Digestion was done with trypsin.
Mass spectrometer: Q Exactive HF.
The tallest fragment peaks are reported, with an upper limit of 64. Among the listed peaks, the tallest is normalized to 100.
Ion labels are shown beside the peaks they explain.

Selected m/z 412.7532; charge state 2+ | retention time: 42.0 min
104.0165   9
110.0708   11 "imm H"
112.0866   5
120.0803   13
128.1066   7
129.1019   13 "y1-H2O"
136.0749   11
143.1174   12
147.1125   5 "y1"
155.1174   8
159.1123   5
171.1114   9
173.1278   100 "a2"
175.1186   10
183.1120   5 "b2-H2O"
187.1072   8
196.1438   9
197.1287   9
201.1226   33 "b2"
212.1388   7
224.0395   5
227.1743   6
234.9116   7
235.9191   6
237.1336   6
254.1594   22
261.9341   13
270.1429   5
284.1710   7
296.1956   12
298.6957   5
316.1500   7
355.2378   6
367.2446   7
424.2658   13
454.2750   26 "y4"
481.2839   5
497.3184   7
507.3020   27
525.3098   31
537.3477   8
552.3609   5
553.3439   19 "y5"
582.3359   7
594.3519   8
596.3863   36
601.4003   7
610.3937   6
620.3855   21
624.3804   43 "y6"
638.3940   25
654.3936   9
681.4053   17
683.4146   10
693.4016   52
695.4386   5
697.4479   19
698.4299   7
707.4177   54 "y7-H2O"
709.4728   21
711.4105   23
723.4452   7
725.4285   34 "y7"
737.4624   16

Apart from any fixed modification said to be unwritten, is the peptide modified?
None to report.

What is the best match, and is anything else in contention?
1. VTAVHVAK, probability 98%